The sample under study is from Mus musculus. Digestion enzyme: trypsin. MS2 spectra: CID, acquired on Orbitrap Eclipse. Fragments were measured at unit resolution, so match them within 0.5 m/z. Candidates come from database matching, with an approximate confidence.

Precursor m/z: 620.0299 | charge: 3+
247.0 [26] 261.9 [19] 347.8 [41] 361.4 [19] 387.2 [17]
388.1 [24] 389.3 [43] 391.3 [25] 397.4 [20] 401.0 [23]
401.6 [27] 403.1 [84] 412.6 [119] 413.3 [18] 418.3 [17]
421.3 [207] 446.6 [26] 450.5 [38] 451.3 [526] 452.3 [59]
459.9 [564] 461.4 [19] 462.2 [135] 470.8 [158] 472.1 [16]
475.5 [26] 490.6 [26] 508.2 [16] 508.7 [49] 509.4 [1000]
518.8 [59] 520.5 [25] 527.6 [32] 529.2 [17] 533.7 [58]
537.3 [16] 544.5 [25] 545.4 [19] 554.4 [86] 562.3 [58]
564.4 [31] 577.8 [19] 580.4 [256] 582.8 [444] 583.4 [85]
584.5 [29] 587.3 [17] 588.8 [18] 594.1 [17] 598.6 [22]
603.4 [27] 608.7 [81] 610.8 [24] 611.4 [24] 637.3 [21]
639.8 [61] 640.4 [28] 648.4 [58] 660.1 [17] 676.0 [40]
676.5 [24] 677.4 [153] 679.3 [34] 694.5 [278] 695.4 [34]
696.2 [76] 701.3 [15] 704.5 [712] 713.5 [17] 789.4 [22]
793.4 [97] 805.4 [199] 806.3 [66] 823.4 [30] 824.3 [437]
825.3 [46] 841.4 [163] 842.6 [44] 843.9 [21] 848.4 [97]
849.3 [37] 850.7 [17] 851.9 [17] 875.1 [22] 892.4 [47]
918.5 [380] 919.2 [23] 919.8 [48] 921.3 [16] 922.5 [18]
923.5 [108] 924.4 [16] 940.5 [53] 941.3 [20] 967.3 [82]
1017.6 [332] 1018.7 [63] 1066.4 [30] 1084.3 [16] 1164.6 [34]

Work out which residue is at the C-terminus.
That is lysine (K).

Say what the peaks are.
451.3 -> y1; 580.4 -> y2; 694.5 -> y3; 841.4 -> y4; 421.3 -> y4²⁺; 940.5 -> y5; 470.8 -> y5²⁺; 805.4 -> b4; 403.1 -> b4²⁺; 918.5 -> b5; 459.9 -> b5²⁺; 1017.6 -> b6; 509.4 -> b6²⁺; 1164.6 -> b7; 582.8 -> b7²⁺; 639.8 -> b8²⁺; 704.5 -> b9²⁺; 562.3 -> y2-H2O; 677.4 -> y3-NH3; 823.4 -> y4-H2O; 452.3 -> y1 isotope; 806.3 -> b4 isotope; 842.6 -> y4 isotope; 1018.7 -> b6 isotope

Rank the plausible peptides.
[TMTpro]-LNSWIVFNEK[TMTpro]
Confidence in the match: very strong, 99%

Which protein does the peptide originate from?
Nesprin-2 (Syne2, Q6ZWQ0), residues 5903 to 5912.

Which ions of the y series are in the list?
y1, y2, y3, y4 and y5.